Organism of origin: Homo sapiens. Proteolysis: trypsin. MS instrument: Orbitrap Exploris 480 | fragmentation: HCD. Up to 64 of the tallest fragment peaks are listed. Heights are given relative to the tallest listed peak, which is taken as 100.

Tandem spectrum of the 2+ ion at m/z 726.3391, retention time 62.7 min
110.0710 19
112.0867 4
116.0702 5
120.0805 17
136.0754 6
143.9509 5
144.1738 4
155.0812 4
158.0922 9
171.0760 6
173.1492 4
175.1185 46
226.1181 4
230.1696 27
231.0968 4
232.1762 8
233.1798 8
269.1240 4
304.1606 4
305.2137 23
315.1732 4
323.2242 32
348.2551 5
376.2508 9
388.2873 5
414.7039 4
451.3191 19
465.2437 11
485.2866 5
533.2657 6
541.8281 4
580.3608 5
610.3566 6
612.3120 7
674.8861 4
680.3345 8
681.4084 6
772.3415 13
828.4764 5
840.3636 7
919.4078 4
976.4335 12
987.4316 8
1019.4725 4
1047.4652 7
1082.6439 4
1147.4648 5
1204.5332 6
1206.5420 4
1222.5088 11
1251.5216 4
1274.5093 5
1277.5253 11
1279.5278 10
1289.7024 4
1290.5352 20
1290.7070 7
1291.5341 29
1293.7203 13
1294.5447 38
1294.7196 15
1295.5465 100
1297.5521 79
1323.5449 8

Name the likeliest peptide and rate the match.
{"(+304.21)-C(+57.02)FC(+57.02)FGATER": "high"}

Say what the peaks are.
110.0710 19 ?
112.0867 4 immonium R-NH3
116.0702 5 ?
120.0805 17 immonium F
136.0754 6 ?
143.9509 5 ?
144.1738 4 ?
155.0812 4 ?
158.0922 9 y1-NH3
171.0760 6 ?
173.1492 4 ?
175.1185 46 y1
226.1181 4 ?
230.1696 27 ?
231.0968 4 ?
232.1762 8 ?
233.1798 8 ?
269.1240 4 ?
304.1606 4 y2
305.2137 23 cleaved tag
315.1732 4 ?
323.2242 32 ?
348.2551 5 ?
376.2508 9 ?
388.2873 5 ?
414.7039 4 ?
451.3191 19 ?
465.2437 11 b1
485.2866 5 ?
533.2657 6 y5
541.8281 4 ?
580.3608 5 ?
610.3566 6 ?
612.3120 7 b2
674.8861 4 ?
680.3345 8 y6
681.4084 6 ?
772.3415 13 b3
828.4764 5 ?
840.3636 7 y7
919.4078 4 b4
976.4335 12 b5
987.4316 8 y8
1019.4725 4 a6
1047.4652 7 b6
1082.6439 4 ?
1147.4648 5 ?
1204.5332 6 ?
1206.5420 4 ?
1222.5088 11 ?
1251.5216 4 ?
1274.5093 5 ?
1277.5253 11 ?
1279.5278 10 ?
1289.7024 4 ?
1290.5352 20 ?
1290.7070 7 ?
1291.5341 29 ?
1293.7203 13 ?
1294.5447 38 ?
1294.7196 15 ?
1295.5465 100 ?
1297.5521 79 ?
1323.5449 8 ?

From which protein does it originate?
Laminin subunit alpha-5 (LAMA5, O15230), residues 1628 to 1636.

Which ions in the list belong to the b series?
b1, b2, b3, b4, b5 and b6.

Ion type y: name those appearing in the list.
y1, y2, y5, y6, y7 and y8.